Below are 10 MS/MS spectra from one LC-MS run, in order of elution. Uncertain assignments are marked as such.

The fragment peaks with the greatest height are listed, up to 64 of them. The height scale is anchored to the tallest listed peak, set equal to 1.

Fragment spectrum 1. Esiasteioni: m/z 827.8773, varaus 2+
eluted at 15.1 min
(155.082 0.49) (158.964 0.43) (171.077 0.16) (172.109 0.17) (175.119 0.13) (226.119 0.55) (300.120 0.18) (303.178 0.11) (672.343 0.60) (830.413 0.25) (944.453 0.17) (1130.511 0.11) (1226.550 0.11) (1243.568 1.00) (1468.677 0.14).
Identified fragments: 175.119 is y1 +R, 303.178 is y3 +GA, 672.343 is y7, 830.413 is y9 +GT, 944.453 is y10 +N, 1130.511 is y12 +GE, 1243.568 is y13 +P[Oxidation], 1468.677 is y16 +PGA, 1226.550 is y13-NH3, 155.082 is internal-PG, 171.077 is internal-P[Oxidation]G, 226.119 is internal-PGA, 300.120 is internal-P[Oxidation]GE
First choice: GEPGAP[Oxidation]GENGTP[Oxidation]GQAGAR (prob. 0.40)

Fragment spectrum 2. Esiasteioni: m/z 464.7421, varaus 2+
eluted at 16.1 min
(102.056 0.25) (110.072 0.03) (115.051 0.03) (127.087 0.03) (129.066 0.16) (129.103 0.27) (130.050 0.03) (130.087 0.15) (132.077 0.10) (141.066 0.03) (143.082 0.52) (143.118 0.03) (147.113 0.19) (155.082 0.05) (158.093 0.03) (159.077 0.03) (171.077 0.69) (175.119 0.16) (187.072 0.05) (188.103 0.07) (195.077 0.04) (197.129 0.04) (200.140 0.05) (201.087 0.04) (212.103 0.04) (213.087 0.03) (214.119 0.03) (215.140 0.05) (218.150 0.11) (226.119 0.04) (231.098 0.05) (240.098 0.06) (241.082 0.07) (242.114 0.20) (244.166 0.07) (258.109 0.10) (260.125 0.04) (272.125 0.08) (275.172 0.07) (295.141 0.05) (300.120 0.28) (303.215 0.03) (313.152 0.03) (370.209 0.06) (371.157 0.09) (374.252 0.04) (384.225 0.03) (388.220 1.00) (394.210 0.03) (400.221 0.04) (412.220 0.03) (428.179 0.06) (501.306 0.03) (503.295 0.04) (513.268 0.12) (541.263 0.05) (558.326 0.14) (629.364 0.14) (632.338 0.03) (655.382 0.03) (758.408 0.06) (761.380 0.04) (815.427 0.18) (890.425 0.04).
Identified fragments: 147.113 is y1 +K, 501.306 is y5, 558.326 is y6 +G, 629.364 is y7 +A, 758.408 is y8 +E, 171.077 is b2 +GP[Oxidation], 300.120 is b3 +E, 371.157 is b4 +A, 428.179 is b5 +G, 129.103 is y1-H2O, 130.087 is y1-NH3, 143.082 is a2, 272.125 is a3, 240.098 is internal-EAG-H2O, 258.109 is internal-EAG, 102.056 is imm(E)
First choice: GP[Oxidation]EAGTPVGK (prob. 0.65); alternatively P[Oxidation]GEAGTPVGK (prob. 0.05)
These differ by one swap of neighbours.

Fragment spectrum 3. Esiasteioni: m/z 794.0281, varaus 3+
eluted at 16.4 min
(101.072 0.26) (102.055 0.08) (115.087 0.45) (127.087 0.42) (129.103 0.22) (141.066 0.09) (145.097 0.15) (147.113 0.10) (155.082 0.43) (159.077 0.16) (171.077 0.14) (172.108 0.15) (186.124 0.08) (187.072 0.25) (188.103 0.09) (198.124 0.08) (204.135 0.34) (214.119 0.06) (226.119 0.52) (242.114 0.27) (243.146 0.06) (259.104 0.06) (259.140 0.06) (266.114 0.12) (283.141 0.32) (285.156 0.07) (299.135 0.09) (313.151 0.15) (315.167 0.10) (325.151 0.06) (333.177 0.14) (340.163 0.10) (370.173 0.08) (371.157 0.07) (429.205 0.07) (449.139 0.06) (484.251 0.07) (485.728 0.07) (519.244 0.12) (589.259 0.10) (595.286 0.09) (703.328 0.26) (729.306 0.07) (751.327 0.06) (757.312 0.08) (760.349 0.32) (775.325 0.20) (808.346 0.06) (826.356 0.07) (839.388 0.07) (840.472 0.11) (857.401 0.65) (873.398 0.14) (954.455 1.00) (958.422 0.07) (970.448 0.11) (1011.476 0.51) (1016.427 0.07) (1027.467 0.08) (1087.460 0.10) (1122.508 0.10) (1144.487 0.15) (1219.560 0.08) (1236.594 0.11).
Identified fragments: -
First choice: no confident match

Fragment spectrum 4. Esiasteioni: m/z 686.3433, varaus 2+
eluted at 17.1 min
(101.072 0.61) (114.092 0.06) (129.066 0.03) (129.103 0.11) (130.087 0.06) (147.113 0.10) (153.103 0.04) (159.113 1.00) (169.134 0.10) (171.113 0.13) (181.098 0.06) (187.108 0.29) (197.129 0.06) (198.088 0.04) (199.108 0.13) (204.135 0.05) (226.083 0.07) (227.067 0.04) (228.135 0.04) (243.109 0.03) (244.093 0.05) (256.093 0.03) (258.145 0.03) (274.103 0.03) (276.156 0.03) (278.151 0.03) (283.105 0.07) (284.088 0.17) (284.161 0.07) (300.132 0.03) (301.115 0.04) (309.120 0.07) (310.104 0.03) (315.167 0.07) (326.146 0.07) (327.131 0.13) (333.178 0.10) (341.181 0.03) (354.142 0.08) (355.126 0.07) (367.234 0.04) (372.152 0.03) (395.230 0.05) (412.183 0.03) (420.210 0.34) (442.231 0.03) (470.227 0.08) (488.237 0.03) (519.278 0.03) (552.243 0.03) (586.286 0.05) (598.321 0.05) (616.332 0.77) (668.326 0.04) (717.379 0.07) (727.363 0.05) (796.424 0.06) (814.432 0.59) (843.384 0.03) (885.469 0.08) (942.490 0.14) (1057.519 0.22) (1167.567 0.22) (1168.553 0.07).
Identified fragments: 147.113 is y1 +K, 276.156 is y2 +E, 333.178 is y3 +G, 420.210 is y4 +S, 519.278 is y5 +V, 616.332 is y6 +P, 717.379 is y7 +T, 814.432 is y8 +P, 885.469 is y9 +A, 942.490 is y10 +G, 1057.519 is y11 +N[Deamidated], 187.108 is b2 +SV, 315.167 is b3 +Q, 129.103 is y1-H2O, 130.087 is y1-NH3, 258.145 is y2-H2O, 598.321 is y6-H2O, 796.424 is y8-H2O, 1167.567 is y12-H2O, 1168.553 is y12-NH3, 412.183 is b4-H2O, 159.113 is a2, 129.066 is internal-GA, 169.134 is internal-PV-CO, 171.113 is internal-PT-CO, 181.098 is internal-PT-H2O, 197.129 is internal-PV, 199.108 is internal-PT, 228.135 is internal-VQ, 244.093 is internal-QN[Deamidated], 256.093 is internal-SGE-H2O, 274.103 is internal-SGE, 284.161 is internal-PVS, 301.115 is internal-QN[Deamidated]G, 341.181 is internal-PVSG, 372.152 is internal-QN[Deamidated]GA, 395.230 is internal-PTPV, 470.227 is internal-PVSGE, 101.072 is imm(Q)
First choice: SVQN[Deamidated]GAPTPVSGEK (prob. 0.99)
Mass error: +3.1 ppm

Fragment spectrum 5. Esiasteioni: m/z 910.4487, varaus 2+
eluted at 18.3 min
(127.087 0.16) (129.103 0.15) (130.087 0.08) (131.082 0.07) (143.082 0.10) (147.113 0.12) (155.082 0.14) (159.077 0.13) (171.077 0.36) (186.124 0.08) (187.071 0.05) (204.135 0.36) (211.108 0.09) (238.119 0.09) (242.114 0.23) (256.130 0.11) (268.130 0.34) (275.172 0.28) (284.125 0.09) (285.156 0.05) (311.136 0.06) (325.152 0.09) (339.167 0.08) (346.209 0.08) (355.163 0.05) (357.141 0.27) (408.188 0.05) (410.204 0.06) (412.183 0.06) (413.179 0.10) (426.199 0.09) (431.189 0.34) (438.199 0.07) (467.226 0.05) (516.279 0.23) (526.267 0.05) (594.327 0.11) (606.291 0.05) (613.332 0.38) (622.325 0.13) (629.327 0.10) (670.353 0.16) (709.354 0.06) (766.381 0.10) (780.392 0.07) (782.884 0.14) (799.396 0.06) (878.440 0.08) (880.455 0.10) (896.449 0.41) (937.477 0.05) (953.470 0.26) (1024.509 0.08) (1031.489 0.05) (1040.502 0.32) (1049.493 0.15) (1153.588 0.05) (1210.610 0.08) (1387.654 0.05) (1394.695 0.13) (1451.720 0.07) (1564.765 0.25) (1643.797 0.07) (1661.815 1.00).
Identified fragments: 147.113 is y1 +K, 204.135 is y2 +G, 275.172 is y3 +A, 346.209 is y4 +A, 516.279 is y6 +P[Oxidation]G, 613.332 is y7 +P, 670.353 is y8 +G, 896.449 is y10 +P[Oxidation]P[Oxidation], 953.470 is y11 +G, 1040.502 is y12 +S, 1153.588 is y13 +I, 1210.610 is y14 +G, 1394.695 is y16 +PS, 1451.720 is y17 +G, 1564.765 is y18 +P[Oxidation], 782.884 is y18++, 1661.815 is y19 +P, 159.077 is b2 +TG, 256.130 is b3 +P, 426.199 is b5 +P[Oxidation]G, 780.392 is b9, 129.103 is y1-H2O, 130.087 is y1-NH3, 186.124 is y2-H2O, 766.381 is y9-NH3, 1643.797 is y19-H2O, 238.119 is b3-H2O, 408.188 is b5-H2O, 131.082 is a2, 127.087 is internal-GP-CO, 143.082 is internal-AA, 155.082 is internal-GP, 171.077 is internal-P[Oxidation]G, 211.108 is internal-PP[Oxidation], 242.114 is internal-GPS, 268.130 is internal-GPP[Oxidation], 284.125 is internal-GP[Oxidation]P[Oxidation], 325.152 is internal-GPP[Oxidation]G, 339.167 is internal-PP[Oxidation]GA, 355.163 is internal-P[Oxidation]GPS, 410.204 is internal-PP[Oxidation]GAA, 412.183 is internal-P[Oxidation]GPSG, 438.199 is internal-P[Oxidation]GPP[Oxidation]G, 467.226 is internal-PP[Oxidation]GAAG
First choice: TGPP[Oxidation]GPSGISGP[Oxidation]P[Oxidation]GPP[Oxidation]GAAGK (prob. 0.45); alternatively TGPP[Oxidation]GPSGISGPP[Oxidation]GP[Oxidation]P[Oxidation]GAAGK (prob. 0.25)
Too few site-determining ions to place the modification firmly.

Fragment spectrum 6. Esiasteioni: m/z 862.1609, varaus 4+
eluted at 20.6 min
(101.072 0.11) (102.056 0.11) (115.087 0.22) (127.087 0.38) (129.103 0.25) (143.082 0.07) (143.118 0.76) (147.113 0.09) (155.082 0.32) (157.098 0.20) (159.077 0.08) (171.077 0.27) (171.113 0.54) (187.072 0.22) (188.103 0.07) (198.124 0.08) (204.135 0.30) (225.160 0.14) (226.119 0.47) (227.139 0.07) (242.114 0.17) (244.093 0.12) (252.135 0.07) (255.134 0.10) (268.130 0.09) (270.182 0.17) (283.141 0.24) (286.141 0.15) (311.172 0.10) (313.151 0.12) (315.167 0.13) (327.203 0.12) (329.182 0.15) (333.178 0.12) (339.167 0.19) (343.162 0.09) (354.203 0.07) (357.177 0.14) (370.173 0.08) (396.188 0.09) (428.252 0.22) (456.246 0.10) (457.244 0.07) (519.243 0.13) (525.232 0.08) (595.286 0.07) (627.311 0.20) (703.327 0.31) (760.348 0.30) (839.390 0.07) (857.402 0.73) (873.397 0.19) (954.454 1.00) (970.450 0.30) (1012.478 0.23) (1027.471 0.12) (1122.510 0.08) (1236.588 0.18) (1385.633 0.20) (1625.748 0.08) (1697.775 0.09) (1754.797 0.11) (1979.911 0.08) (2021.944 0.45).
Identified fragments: -
First choice: unidentified

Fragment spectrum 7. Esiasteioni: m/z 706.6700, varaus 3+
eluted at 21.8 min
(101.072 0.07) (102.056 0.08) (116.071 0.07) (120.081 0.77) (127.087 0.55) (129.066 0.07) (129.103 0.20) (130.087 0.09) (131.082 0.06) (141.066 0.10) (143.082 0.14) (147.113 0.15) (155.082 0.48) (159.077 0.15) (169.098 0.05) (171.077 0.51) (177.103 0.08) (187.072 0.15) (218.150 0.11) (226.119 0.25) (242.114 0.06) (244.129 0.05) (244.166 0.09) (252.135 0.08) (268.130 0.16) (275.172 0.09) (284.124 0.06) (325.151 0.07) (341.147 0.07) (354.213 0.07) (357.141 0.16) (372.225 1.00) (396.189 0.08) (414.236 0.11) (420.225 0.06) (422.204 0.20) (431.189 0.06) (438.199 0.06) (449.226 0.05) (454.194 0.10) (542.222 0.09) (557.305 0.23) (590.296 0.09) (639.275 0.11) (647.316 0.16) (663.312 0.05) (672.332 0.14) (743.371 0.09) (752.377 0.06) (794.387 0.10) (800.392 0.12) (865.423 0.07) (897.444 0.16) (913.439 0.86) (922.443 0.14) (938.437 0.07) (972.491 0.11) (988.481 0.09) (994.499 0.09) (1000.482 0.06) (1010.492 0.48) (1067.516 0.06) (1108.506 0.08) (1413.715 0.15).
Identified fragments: 147.113 is y1 +K, 218.150 is y2 +A, 275.172 is y3 +G, 372.225 is y4 +P, 557.305 is y6 +GQ, 672.332 is y7 +D, 743.371 is y8 +A, 800.392 is y9 +G, 913.439 is y10 +P[Oxidation], 1010.492 is y11 +P, 1067.516 is y12 +G, 187.072 is b2 +GE, 284.124 is b3 +P, 341.147 is b4 +G, 438.199 is b5 +P, 1108.506 is b13, 129.103 is y1-H2O, 130.087 is y1-NH3, 354.213 is y4-H2O, 663.312 is y15-NH3++, 159.077 is a2, 127.087 is internal-PG-CO, 129.066 is internal-AG, 143.082 is internal-P[Oxidation]G-CO, 155.082 is internal-PG, 169.098 is internal-PA, 171.077 is internal-P[Oxidation]G, 226.119 is internal-QP, 242.114 is internal-P[Oxidation]GA, 252.135 is internal-PGP, 268.130 is internal-GPP[Oxidation], 325.151 is internal-GPP[Oxidation]G, 357.141 is internal-P[Oxidation]GAD, 396.189 is internal-P[Oxidation]GPAG, 422.204 is internal-PGPP[Oxidation]G, 454.194 is internal-PP[Oxidation]GAD, 542.222 is internal-P[Oxidation]GADGQ, 101.072 is imm(Q), 102.056 is imm(E), 120.081 is imm(F)
First choice: GEPGPP[Oxidation]GPAGFAGPP[Oxidation]GADGQPGAK (prob. 0.35); alternatively GEP[Oxidation]GPPGPAGFAGPP[Oxidation]GADGQPGAK (prob. 0.15); alternatively GEPGPP[Oxidation]GPAGFAGP[Oxidation]PGADGQPGAK (prob. 0.10); alternatively GEP[Oxidation]GPPGPAGFAGP[Oxidation]PGADGQPGAK (prob. 0.05)
Too few site-determining ions to place the modification firmly.

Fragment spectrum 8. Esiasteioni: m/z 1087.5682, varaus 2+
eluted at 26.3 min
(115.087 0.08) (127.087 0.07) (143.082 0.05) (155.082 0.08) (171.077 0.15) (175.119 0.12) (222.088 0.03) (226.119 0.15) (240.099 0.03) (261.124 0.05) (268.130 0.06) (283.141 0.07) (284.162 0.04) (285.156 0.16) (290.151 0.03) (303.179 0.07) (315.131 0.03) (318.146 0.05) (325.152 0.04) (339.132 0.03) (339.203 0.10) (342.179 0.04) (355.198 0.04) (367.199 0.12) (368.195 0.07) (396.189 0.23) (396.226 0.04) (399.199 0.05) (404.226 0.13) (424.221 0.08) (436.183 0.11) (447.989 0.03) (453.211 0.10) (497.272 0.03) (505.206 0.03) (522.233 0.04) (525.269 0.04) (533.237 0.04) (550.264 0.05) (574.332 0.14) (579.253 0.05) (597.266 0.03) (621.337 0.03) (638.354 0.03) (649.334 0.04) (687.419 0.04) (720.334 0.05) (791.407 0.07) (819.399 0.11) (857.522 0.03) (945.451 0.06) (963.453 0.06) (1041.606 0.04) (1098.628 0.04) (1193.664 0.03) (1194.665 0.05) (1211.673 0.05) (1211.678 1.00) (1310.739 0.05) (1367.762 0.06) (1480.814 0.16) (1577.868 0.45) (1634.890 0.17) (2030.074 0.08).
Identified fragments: 175.119 is y1 +R, 303.179 is y3 +GA, 404.226 is y4 +T, 574.332 is y6 +GI, 687.419 is y7 +I, 857.522 is y9 +GL, 1041.606 is y11 +PS, 1098.628 is y12 +G, 1211.673 is y13 +P[Oxidation], 1310.739 is y14 +V, 1367.762 is y15 +G, 1480.814 is y16 +P[Oxidation], 1577.868 is y17 +P, 1634.890 is y18 +G, 2030.074 is y22, 315.131 is b4, 597.266 is b7 +PQG, 963.453 is b11, 1193.664 is y13-H2O, 240.099 is b3-H2O, 522.233 is b6-H2O, 579.253 is b7-H2O, 945.451 is b11-H2O, 268.130 is internal-P[Oxidation]GP, 283.141 is internal-GPQ, 325.152 is internal-GPP[Oxidation]G, 355.198 is internal-PSGL, 367.199 is internal-PP[Oxidation]GV, 396.189 is internal-P[Oxidation]GPQ, 453.211 is internal-P[Oxidation]GPQG, 525.269 is internal-P[Oxidation]GPSGL, 550.264 is internal-P[Oxidation]GPQGP
First choice: GSP[Oxidation]GPQGPP[Oxidation]GVP[Oxidation]GPSGLIGITGAR (prob. 0.75)

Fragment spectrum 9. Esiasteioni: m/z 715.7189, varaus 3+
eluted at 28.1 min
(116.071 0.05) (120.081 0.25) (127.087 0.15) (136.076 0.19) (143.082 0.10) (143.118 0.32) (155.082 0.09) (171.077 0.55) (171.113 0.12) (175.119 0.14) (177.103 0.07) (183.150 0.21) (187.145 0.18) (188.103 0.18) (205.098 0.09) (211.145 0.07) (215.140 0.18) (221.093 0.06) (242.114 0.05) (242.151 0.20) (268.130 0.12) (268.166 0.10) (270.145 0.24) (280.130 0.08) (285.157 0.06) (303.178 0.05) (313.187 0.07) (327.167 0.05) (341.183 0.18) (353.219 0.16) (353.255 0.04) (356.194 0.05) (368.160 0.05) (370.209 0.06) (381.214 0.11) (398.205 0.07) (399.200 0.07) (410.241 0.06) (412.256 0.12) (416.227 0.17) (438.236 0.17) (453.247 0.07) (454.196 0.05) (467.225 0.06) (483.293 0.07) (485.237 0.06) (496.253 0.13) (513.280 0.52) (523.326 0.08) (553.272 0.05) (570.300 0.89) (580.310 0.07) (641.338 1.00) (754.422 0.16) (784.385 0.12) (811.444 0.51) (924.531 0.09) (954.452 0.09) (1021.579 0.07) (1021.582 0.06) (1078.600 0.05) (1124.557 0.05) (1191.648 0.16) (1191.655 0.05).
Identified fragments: 175.119 is y1 +R, 303.178 is y3 +GA, 416.227 is y4 +P[Oxidation], 513.280 is y5 +P, 570.300 is y6 +G, 641.338 is y7 +A, 754.422 is y8 +I, 811.444 is y9 +G, 924.531 is y10 +L, 1021.579 is y11 +P, 1078.600 is y12 +G, 1191.648 is y13 +P[Oxidation], 171.113 is b2 +GL, 341.183 is b4 +P[Oxidation]G, 1124.557 is b13, 399.200 is y4-NH3, 496.253 is y5-NH3, 553.272 is y6-NH3, 143.118 is a2, 313.187 is a4, 127.087 is internal-GP-CO, 143.082 is internal-P[Oxidation]G-CO, 155.082 is internal-GP, 171.077 is internal-P[Oxidation]G, 183.150 is internal-PL-CO, 211.145 is internal-PL, 242.114 is internal-P[Oxidation]GA, 242.151 is internal-GIA, 268.130 is internal-P[Oxidation]GP, 268.166 is internal-GPL, 270.145 is internal-P[Oxidation]GV, 285.157 is internal-GVAG, 381.214 is internal-P[Oxidation]GPL, 398.205 is internal-P[Oxidation]GVAG, 438.236 is internal-P[Oxidation]GPLG, 485.237 is internal-P[Oxidation]GVAGS
First choice: GLP[Oxidation]GVAGSLGEP[Oxidation]GPLGIAGPP[Oxidation]GAR (prob. 0.65)

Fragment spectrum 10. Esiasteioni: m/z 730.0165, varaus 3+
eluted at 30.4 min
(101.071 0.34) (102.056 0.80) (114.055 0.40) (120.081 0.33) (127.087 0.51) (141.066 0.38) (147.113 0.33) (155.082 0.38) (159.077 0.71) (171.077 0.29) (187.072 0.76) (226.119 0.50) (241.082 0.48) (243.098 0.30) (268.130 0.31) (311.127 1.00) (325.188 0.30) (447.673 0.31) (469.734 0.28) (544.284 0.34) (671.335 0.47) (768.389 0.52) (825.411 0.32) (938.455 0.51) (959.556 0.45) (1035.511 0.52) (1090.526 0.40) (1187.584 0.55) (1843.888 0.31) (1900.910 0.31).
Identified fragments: 147.113 is y1 +K, 671.335 is y7, 768.389 is y8 +P, 825.411 is y9 +G, 938.455 is y10 +P[Oxidation], 469.734 is y10++, 1035.511 is y11 +P, 1843.888 is y20, 1900.910 is y21 +G, 187.072 is b2 +GE, 159.077 is a2, 226.119 is internal-GPA, 268.130 is internal-GPP[Oxidation], 102.056 is imm(E)
First choice: GETGPAGRP[Oxidation]GEAGPP[Oxidation]GPP[Oxidation]GPAGEK (prob. 0.35)

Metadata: Source organism: Equus caballus. Proteins were subjected to digestion with trypsin. Acquisition instrument: Q Exactive.